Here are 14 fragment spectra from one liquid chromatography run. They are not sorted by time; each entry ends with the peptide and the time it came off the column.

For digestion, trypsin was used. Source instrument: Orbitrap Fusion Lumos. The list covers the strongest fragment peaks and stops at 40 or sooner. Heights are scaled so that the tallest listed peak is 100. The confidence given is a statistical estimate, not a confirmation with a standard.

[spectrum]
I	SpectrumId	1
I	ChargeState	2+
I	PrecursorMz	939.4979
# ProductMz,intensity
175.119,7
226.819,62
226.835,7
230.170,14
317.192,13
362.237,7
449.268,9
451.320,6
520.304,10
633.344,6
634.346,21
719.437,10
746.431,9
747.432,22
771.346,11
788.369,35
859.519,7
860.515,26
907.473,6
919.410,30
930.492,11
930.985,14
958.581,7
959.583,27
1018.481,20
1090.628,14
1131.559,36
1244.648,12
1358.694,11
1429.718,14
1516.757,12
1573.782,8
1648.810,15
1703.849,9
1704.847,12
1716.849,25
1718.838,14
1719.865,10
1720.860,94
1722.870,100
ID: (+304.21)-GSANILVMPNMEAAR
How sure: 99%
Explained peaks: 1131.559 is y10 | 788.369 is y7 | 919.410 is y8 | 959.583 is b7 | 860.515 is b6 | 747.432 is b5 | 634.346 is b4 | 1018.481 is y9 | 930.985 is parent-17^2 | 1090.628 is b8 | 1429.718 is y13 | 317.192 is y3 | 1244.648 is y11 | 1516.757 is y14 | 1358.694 is y12 | 771.346 is y7-17 | 930.492 is parent-18^2 | 520.304 is b3 | 719.437 is a5 | 449.268 is b2 | 362.237 is b1 | 175.119 is y1
Retention time: 73.3 min

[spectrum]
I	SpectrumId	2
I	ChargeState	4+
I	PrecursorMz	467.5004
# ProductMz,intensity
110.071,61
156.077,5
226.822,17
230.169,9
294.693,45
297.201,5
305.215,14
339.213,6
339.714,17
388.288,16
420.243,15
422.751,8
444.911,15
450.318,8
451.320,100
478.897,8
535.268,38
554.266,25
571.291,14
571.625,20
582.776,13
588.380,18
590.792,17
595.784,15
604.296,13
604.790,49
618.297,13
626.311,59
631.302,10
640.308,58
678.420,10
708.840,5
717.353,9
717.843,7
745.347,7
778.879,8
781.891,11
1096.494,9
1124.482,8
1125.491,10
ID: (+304.21)-DDASREETAHK(+304.21)
How sure: 99%
Explained peaks: 451.320 is y1 | 110.071 is imm(H) | 640.308 is b9^2 | 604.790 is b8^2 | 294.693 is y2^2 | 535.268 is b2 | 554.266 is b7^2 | 588.380 is y2 | 595.784 is b8-18^2 | 444.911 is y9^3 | 420.243 is b1 | 305.215 is intact tag | 631.302 is b9-18^2 | 708.840 is b10^2
Retention time: 27.5 min

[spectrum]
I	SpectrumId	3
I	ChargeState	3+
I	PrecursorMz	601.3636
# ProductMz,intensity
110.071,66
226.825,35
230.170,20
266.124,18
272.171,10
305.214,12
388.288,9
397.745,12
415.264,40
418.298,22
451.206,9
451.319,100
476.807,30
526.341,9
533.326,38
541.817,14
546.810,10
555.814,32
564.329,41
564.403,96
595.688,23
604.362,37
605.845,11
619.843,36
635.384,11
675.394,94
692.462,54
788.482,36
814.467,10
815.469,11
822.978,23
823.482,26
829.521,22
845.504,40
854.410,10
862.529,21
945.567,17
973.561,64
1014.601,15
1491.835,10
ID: (+304.21)-LDAALGQHQIK(+304.21)
How sure: 99%
Explained peaks: 451.319 is y1 | 564.403 is y2 | 675.394 is b4 | 110.071 is imm(H) | 973.561 is b7 | 692.462 is y3 | 415.264 is y4^2 | 845.504 is b6 | 533.326 is b2 | 604.362 is b3 | 619.843 is b9^2 | 788.482 is b5 | 555.814 is b8^2 | 595.688 is parent-17^3 | 829.521 is y4 | 418.298 is b1 | 266.124 is QH internal | 945.567 is a7 | 1014.601 is y6 | 305.214 is intact tag | 635.384 is y9^2 | 546.810 is b8-18^2 | 451.206 is GQHQ internal
Retention time: 59.3 min

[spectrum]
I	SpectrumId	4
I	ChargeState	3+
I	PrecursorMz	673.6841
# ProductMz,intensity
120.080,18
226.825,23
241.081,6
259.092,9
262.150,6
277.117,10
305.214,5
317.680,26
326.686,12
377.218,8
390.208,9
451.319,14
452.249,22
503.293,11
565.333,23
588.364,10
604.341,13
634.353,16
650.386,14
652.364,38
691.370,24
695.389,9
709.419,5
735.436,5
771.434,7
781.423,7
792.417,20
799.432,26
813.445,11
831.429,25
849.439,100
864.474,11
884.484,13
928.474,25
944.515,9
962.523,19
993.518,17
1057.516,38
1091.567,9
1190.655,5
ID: (+304.21)-M(+15.99)LSFEEIGTSTLQSR
How sure: 99%
Explained peaks: 849.439 is y8 | 1057.516 is b6 | 652.364 is b3 | 799.432 is b4 | 928.474 is b5 | 831.429 is y8-18 | 691.370 is y6 | 565.333 is b2 | 452.249 is b1 | 792.417 is y7 | 962.523 is y9 | 120.080 is imm(F) | 993.518 is b6-64 | 634.353 is b3-18 | 604.341 is y5 | 503.293 is y4 | 864.474 is b5-64 | 588.364 is b3-64 | 277.117 is FE internal | 390.208 is y3 | 944.515 is y9-18 | 1091.567 is y10 | 259.092 is EE internal | 781.423 is b4-18 | 771.434 is a4 | 241.081 is EE-18 internal | 262.150 is y2 | 735.436 is b4-64 | 305.214 is intact tag
Probably co-isolated: (+304.21)-TMLYAINGGVDEK(+304.21), 3+, precursor 673.71. Ions: 451.319 is y1 | 650.386 is b3 | 695.389 is y3 | 813.445 is b4 | 884.484 is b5
Retention time: 73.6 min

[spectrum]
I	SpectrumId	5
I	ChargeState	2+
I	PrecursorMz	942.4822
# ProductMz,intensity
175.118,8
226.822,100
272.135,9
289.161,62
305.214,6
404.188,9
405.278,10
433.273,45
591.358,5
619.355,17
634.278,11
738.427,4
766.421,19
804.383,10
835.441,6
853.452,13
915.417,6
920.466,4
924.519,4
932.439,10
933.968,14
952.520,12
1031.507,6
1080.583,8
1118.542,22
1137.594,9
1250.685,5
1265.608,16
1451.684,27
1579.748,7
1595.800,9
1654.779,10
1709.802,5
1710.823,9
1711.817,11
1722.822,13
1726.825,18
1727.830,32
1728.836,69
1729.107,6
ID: (+304.21)-QWFSVQGITEDNR
How sure: 99%
Explained peaks: 289.161 is y2 | 433.273 is b1 | 1451.684 is y12 | 1118.542 is y10 | 766.421 is b3 | 619.355 is b2 | 1265.608 is y11 | 933.968 is parent-17^2 | 853.452 is b4 | 952.520 is b5 | 634.278 is y5 | 405.278 is a1 | 932.439 is y8 | 804.383 is y7 | 404.188 is y3 | 1137.594 is b7 | 1595.800 is b11 | 272.135 is y2-17 | 1080.583 is b6 | 175.118 is y1 | 915.417 is y8-17 | 835.441 is b4-18 | 1031.507 is y9 | 305.214 is intact tag | 591.358 is a2 | 1250.685 is b8 | 738.427 is a3 | 924.519 is a5
Retention time: 76.0 min

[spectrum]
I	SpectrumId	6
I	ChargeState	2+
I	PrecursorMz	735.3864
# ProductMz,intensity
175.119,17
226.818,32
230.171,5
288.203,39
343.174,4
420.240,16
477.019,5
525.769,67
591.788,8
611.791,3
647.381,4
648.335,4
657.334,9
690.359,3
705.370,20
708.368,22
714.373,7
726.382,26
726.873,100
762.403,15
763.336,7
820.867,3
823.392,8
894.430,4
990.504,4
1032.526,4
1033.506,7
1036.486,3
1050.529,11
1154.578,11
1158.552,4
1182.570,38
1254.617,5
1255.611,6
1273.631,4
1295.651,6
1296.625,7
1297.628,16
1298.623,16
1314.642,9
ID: (+304.21)-DARDQYEIR
How sure: 98%
Explained peaks: 726.873 is parent-17^2 | 525.769 is y8^2 | 288.203 is y2 | 1182.570 is b7 | 726.382 is parent-18^2 | 708.368 is y5 | 175.119 is y1 | 420.240 is b1 | 762.403 is b4 | 1154.578 is a7 | 1050.529 is y8 | 591.788 is b7^2 | 823.392 is y6 | 1033.506 is y8-17 | 1295.651 is b8 | 648.335 is b8^2 | 647.381 is b3 | 343.174 is ARD internal | 1032.526 is y8-18 | 690.359 is y5-18
Retention time: 35.2 min

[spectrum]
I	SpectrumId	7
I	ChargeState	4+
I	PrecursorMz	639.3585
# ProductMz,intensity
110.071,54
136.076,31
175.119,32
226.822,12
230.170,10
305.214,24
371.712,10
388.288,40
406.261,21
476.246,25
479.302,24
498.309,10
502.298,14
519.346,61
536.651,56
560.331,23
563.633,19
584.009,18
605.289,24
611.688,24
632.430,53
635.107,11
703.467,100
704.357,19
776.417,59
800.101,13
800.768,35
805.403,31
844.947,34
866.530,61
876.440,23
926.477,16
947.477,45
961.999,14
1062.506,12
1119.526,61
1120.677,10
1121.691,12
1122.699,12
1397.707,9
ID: (+304.21)-TLIAYHK(+304.21)GDAATVESVDR
How sure: 99%
Explained peaks: 703.467 is b4 | 866.530 is b5 | 1119.526 is y11 | 519.346 is b2 | 776.417 is y12^2 | 536.651 is b9^3 | 110.071 is imm(H) | 632.430 is b3 | 947.477 is y9 | 844.947 is y13^2 | 175.119 is y1 | 805.403 is y7 | 136.076 is imm(Y) | 476.246 is y4 | 305.214 is intact tag | 605.289 is y5 | 479.302 is b7^3 | 876.440 is y8 | 560.331 is b10^3 | 406.261 is b1 | 704.357 is y6 | 563.633 is y13^3 | 584.009 is b11^3 | 926.477 is y14^2 | 502.298 is b6^2 | 961.999 is y15^2 | 1062.506 is y10 | 635.107 is parent-17^4 | 498.309 is b8^3
Retention time: 55.2 min

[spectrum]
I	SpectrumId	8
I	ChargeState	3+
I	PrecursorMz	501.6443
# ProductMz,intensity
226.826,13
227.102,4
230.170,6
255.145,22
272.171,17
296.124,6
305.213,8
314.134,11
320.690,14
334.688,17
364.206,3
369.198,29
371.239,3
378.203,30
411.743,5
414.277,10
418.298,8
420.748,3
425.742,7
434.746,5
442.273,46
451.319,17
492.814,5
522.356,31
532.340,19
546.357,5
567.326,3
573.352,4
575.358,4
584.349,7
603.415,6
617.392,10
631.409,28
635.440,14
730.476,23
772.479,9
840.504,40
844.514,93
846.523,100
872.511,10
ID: (+304.21)-HPESLLAK(+304.21)
How sure: 99%
Explained peaks: 442.273 is b1 | 522.356 is y2 | 378.203 is b4^2 | 369.198 is b4-18^2 | 334.688 is b3^2 | 451.319 is y1 | 635.440 is y3 | 314.134 is PES internal | 414.277 is a1 | 305.213 is intact tag | 425.742 is b5-18^2 | 296.124 is PES-18 internal | 434.746 is b5^2
Retention time: 53.5 min

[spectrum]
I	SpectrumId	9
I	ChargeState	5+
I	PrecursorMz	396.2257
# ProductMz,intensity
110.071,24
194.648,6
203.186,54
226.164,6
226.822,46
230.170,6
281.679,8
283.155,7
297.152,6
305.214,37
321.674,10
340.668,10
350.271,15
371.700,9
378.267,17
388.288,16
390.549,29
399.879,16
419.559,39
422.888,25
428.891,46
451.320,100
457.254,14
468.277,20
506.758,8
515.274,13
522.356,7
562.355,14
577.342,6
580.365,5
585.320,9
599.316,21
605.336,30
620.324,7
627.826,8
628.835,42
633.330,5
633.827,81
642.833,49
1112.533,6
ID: (+304.21)-YHHMRPASLEK(+304.21)
How sure: 99%
Explained peaks: 451.320 is y1 | 633.827 is b8-18^2 | 642.833 is b8^2 | 428.891 is b8^3 | 305.214 is intact tag | 605.336 is b2 | 110.071 is imm(H) | 599.316 is b7^2 | 468.277 is b1 | 399.879 is b7^3 | 562.355 is y2-18 | 515.274 is b5^2 | 371.700 is b3^2 | 281.679 is y2-18^2 | 506.758 is b5-17^2 | 577.342 is a2 | 226.164 is y1^2 | 580.365 is y2
Retention time: 38.5 min

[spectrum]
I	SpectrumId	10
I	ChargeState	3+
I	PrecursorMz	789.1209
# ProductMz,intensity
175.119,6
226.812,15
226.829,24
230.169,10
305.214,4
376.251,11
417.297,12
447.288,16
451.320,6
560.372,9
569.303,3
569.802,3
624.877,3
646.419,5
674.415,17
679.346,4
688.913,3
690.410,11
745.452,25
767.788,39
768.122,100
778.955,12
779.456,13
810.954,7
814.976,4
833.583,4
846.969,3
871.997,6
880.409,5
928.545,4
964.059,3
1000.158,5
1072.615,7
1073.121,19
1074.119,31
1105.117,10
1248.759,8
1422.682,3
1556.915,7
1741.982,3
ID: (+304.21)-AAINAPM(+15.99)QGTAADIIK(+304.21)R
How sure: 99%
Explained peaks: 768.122 is parent-64^3 iso1 | 767.788 is parent-64^3 | 745.452 is b5 | 674.415 is b4 | 447.288 is b2 | 779.456 is y12-64^2 iso1 | 417.297 is y4^2 | 778.955 is y12-64^2 | 376.251 is b1 | 560.372 is b3 | 1248.759 is y9 | 810.954 is y12^2 | 1556.915 is y12-64 | 175.119 is y1 | 646.419 is a4 | 833.583 is y4 | 305.214 is intact tag | 1741.982 is y14-64 | 688.913 is y10^2 | 624.877 is y9^2
Retention time: 57.5 min

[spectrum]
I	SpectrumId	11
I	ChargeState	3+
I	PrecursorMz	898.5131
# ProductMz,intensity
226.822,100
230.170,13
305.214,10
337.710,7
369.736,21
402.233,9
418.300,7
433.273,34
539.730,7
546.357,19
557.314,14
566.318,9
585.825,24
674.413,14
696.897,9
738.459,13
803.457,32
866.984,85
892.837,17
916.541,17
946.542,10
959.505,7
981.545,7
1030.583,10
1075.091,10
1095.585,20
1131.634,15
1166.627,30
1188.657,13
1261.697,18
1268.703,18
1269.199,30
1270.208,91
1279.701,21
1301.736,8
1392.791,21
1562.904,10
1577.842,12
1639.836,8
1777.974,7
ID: (+304.21)-QIQEINTGILIANGADMK(+304.21)R
How sure: 99%
Explained peaks: 433.273 is b1 | 803.457 is b4 | 1166.627 is y8 | 1392.791 is y10 | 369.736 is y3^2 | 1279.701 is y9 | 1095.585 is y7 | 546.357 is b2 | 1261.697 is y9-18 | 892.837 is parent-17^3 | 916.541 is b5 | 1131.634 is b7 | 674.413 is b3 | 738.459 is y3 | 1188.657 is b8 | 1562.904 is y12 | 305.214 is intact tag | 1030.583 is b6 | 696.897 is y10^2 | 1301.736 is b9 | 981.545 is y6 | 1777.974 is y14
Retention time: 75.4 min

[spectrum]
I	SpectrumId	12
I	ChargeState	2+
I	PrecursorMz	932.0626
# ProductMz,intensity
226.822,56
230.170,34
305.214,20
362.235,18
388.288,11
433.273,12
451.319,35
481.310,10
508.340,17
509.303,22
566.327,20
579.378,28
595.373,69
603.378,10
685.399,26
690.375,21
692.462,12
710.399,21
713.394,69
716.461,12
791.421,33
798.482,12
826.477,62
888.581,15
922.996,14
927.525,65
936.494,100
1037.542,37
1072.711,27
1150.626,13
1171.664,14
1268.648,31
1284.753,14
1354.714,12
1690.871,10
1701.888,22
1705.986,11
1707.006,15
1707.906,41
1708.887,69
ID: (+304.21)-QEQTPLAVIAGK(+304.21)
How sure: 99%
Explained peaks: 451.319 is y1 | 791.421 is b4 | 579.378 is y3 | 1072.711 is y8 | 690.375 is b3 | 305.214 is intact tag | 508.340 is y2 | 1171.664 is b8 | 1284.753 is b9 | 692.462 is y4 | 433.273 is b1
Probably co-isolated: (+304.21)-GFGFITPEDGSK(+304.21), 2+, precursor 932.01. Ions: 509.303 is b2 | 566.327 is b3 | 595.373 is y3 | 710.399 is y4 | 713.394 is b4 | 826.477 is b5 | 927.525 is b6 | 936.494 is y6 | 1037.542 is y7 | 1150.626 is y8 | 1268.648 is b9 | 1354.714 is y10
Retention time: 75.3 min

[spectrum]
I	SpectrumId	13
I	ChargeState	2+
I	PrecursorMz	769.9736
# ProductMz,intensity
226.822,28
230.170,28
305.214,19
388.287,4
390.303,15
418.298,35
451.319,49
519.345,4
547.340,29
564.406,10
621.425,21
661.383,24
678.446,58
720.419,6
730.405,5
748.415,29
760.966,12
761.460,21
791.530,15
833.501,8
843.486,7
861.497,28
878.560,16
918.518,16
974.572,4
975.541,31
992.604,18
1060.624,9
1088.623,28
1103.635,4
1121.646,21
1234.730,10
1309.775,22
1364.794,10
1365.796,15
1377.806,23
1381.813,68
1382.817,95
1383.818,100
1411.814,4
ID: (+304.21)-LENSLGGIK(+304.21)
How sure: 99%
Explained peaks: 678.446 is y4 | 451.319 is y1 | 418.298 is b1 | 975.541 is b7 | 547.340 is b2 | 748.415 is b4 | 861.497 is b5 | 1088.623 is b8 | 661.383 is b3 | 761.460 is parent-17^2 | 621.425 is y3 | 1121.646 is y8 | 305.214 is intact tag | 992.604 is y7 | 918.518 is b6 | 878.560 is y6 | 390.303 is a1 | 791.530 is y5 | 760.966 is parent-18^2 | 564.406 is y2 | 1060.624 is a8 | 833.501 is a5 | 843.486 is b5-18 | 720.419 is a4 | 730.405 is b4-18 | 519.345 is a2 | 1103.635 is y8-18
Retention time: 66.3 min

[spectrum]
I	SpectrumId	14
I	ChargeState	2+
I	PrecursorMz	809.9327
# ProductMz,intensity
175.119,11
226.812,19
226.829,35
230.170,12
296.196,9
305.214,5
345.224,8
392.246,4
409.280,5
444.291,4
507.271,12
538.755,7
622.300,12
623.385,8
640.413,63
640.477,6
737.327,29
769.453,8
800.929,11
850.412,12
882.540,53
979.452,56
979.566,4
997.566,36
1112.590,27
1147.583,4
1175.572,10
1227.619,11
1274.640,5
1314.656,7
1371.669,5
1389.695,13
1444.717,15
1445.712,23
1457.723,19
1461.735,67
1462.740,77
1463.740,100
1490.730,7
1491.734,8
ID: (+304.21)-SDDDLEPVVIGR
How sure: 99%
Explained peaks: 640.413 is y6 | 979.452 is b6 | 882.540 is y8 | 997.566 is y9 | 737.327 is b4 | 1112.590 is y10 | 507.271 is b2 | 622.300 is b3 | 850.412 is b5 | 800.929 is parent-18^2 | 175.119 is y1 | 1227.619 is y11 | 1175.572 is b8 | 296.196 is PVV internal | 623.385 is y6-17 | 769.453 is y7 | 345.224 is y3 | 1274.640 is b9 | 409.280 is PVVI internal | 305.214 is intact tag | 444.291 is y4 | 392.246 is b1 | 1147.583 is a8
Retention time: 62.3 min